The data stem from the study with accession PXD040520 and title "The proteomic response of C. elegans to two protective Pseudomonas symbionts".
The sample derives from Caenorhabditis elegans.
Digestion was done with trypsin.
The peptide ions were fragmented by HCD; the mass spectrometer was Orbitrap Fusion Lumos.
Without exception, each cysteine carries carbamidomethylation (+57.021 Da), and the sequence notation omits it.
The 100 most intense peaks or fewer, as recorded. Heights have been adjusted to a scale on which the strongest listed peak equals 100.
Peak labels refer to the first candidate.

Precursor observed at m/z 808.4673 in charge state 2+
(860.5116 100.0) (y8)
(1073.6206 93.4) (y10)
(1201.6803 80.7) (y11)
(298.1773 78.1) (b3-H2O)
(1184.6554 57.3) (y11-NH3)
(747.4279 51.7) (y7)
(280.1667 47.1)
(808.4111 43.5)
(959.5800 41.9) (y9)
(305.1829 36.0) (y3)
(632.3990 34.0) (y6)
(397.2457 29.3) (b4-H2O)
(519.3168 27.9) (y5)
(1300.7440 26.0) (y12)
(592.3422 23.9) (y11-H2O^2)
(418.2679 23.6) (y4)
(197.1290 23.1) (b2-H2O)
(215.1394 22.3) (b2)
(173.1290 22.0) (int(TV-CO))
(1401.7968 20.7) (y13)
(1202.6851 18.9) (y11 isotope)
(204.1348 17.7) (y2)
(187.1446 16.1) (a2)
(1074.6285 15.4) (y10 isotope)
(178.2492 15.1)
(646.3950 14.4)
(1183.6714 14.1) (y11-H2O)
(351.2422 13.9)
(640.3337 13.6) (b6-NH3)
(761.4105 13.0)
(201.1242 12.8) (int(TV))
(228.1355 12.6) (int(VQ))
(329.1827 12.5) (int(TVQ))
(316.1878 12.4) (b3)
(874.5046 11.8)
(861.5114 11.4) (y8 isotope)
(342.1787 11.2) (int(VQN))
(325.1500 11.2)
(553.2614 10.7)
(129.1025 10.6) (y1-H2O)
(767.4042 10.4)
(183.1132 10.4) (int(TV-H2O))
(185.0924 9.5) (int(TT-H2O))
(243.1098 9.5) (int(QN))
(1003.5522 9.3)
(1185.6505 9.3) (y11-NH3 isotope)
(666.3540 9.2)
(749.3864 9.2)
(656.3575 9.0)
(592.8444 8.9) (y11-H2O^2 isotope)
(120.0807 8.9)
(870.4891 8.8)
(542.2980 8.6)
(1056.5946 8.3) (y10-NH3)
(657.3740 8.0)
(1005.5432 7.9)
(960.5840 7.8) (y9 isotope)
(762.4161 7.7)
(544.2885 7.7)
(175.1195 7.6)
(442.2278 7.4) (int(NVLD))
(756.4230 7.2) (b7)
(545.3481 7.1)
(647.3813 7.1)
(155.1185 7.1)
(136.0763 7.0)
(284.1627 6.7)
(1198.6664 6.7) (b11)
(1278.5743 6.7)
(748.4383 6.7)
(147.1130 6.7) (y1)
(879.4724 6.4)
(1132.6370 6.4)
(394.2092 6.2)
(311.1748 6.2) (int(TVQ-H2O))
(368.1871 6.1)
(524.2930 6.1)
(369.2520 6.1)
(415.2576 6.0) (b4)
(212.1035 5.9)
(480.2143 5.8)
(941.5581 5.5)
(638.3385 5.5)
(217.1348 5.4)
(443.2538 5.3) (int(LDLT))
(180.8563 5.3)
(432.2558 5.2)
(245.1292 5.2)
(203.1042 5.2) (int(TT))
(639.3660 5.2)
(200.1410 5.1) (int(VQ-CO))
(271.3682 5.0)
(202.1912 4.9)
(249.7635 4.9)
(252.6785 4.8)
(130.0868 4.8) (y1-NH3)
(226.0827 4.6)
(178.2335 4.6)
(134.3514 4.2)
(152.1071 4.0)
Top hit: LTTVQNVLDLTLTGK
Reliability: high, 99%
Could also be: none in contention
PTMs: none | Molecular formula: C71H126N18O24 | Calculated monoisotopic mass: 1614.9192 Da | Matched intensity: 70% | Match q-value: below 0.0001 | Measured neutral mass: 1614.920 Da | Stretches of unproven order: L1-T2